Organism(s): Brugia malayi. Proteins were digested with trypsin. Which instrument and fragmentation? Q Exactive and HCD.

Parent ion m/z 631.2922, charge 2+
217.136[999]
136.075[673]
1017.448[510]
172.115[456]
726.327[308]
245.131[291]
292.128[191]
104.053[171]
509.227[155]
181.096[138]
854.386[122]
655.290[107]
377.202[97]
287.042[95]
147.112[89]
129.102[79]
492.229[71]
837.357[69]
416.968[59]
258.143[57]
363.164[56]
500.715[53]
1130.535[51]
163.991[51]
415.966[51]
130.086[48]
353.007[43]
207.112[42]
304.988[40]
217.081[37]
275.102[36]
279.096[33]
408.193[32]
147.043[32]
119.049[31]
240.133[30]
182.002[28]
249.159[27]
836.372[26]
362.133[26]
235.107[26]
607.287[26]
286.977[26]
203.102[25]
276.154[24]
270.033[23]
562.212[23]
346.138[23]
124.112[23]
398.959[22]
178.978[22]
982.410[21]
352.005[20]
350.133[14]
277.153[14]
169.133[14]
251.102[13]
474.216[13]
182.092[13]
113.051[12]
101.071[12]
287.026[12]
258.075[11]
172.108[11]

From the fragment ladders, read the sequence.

The precursor ion (m/z 631.2922, charge 2+) has a neutral mass of 1260.570 Da.

In the y series, reading runs from the C-terminus and begins at water plus a proton (19.018):
y1 147.112: +128.094 = K
y2 276.154: +129.042 = E
y3 377.202: +101.048 = T
y4 492.229: +115.027 = D
y5 655.290: +163.061 = Y
y6 726.327: +71.037 = A
y7 854.386: +128.059 = Q
y8 1017.448: +163.062 = Y
y9 1130.535: +113.087 = L/I
Delta mass, final y ion to intact peptide (MH+): 131.04 = M

b series, read from the N-terminus, starting from a proton (1.007):
b2 245.131: +244.124 = possibly F + P, or L/I + M (order not shown)
b3 408.193: +163.062 = Y
b5 607.287: +199.094 = possibly A + Q (order not shown)

The matched peptide is MIYQAYDTEK, calculated mass 1260.570 Da. The masses do not tell L from I, so that choice is not read from the ladders.

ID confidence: very high, 99%
Matched peaks: 217.14 a2+, 136.08 imm. Y, 1017.45 y8+, 726.33 y6+, 245.13 b2+, 292.13 int(YQ), 104.05 imm. M, 509.23 y8++, 854.39 y7+, 655.29 y5+, 377.20 y3+, 147.11 y1+, 129.10 y1-H2O+, 492.23 y4+, 837.36 y7-NH3+, 258.14 y2-H2O+, 363.16 int(YQA), 500.72 y8-NH3++, 1130.54 y9+, 130.09 y1-NH3+, 207.11 int(AY-CO), 217.08 int(DT), 279.10 int(YD), 408.19 b3+, 249.16 int(IY-CO), 836.37 y7-H2O+, 235.11 int(AY), 607.29 b5+, 276.15 y2+, 350.13 int(AYD), 277.15 int(IY), 251.10 int(YD-CO), 474.22 y4-H2O+, 101.07 imm. Q